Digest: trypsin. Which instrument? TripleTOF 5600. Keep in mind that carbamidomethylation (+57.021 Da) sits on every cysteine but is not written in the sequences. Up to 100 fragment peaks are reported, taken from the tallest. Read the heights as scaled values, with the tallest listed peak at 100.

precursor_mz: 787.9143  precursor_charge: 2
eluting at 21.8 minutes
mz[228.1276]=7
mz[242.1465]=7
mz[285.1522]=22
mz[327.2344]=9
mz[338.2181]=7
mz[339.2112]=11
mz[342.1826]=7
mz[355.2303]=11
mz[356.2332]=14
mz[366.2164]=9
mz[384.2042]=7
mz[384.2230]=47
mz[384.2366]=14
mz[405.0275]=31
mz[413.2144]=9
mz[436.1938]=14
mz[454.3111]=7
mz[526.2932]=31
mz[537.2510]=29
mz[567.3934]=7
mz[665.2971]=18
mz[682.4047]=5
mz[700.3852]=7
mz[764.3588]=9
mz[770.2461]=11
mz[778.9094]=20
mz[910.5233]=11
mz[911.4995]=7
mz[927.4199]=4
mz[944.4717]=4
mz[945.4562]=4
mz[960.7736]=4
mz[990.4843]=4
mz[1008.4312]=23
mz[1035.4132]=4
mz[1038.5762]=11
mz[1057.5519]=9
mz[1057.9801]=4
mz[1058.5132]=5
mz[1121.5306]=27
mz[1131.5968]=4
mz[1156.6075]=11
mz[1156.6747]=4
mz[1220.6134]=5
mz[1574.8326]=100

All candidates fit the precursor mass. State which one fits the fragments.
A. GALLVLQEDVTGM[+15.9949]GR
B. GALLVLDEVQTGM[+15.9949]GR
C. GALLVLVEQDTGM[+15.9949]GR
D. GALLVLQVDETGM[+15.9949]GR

B

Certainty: 99%
Fragment assignments: 436.1938: y4; 537.2510: y5; 665.2971: y6; 764.3588: y7; 1008.4312: y9; 1121.5306: y10; 1220.6134: y11; 242.1465: b3; 355.2303: b4; 454.3111: b5; 567.3934: b6; 682.4047: b7; 910.5233: b9; 1038.5762: b10; 327.2344: a4; 778.9094: p-H2O(2+)